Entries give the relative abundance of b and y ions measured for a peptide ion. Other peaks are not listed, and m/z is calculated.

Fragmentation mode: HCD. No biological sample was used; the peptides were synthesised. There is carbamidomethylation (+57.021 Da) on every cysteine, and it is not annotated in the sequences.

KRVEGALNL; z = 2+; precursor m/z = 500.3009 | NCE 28
(132.102; 14) y1; (246.145; 50) y2; (285.203; 2) b2; (285.672; 1) b5(2+)
(321.190; 6) b6(2+); (359.229; 5) y3; (377.732; 24) b7(2+); (384.272; 2) b3
(430.266; 1) y4; (434.754; 73) b8(2+); (487.287; 1) y5; (513.314; 11) b4
(570.336; 5) b5; (641.373; 36) b6; (754.457; 100) b7; (868.500; 28) b8
(871.500; 2) y8

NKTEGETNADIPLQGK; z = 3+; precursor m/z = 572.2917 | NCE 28
(147.113; 3) y1; (204.134; 7) y2; (243.145; 7) b2; (271.668; 17) y5(2+)
(328.211; 4) y6(2+); (332.193; 7) y3; (380.677; 2) b7(2+); (437.699; 5) b8(2+)
(445.277; 4) y4; (473.217; 11) b9(2+); (478.264; 2) y9(2+); (530.257; 5) b5
(530.731; 14) b10(2+); (542.330; 100) y5; (587.273; 2) b11(2+); (655.414; 13) y6
(659.299; 12) b6; (686.341; 2) y13(2+); (760.347; 9) b7; (770.441; 26) y7
(841.478; 13) y8; (874.390; 7) b8; (955.521; 3) y9; (1060.454; 22) b10
(1173.538; 2) b11

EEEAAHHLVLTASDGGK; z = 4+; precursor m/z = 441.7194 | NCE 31
(131.081; 7) y3(2+); (147.113; 49) y1; (204.134; 23) y2; (232.111; 7) y5(2+)
(259.092; 6) b2; (261.156; 89) y3; (318.153; 5) y7(2+); (376.183; 47) y4
(402.667; 6) b7(2+); (459.209; 34) b8(2+); (463.215; 100) y5; (508.743; 41) b9(2+)
(534.252; 69) y6; (565.285; 16) b10(2+); (635.299; 32) y7; (804.327; 16) b7
(917.411; 6) b8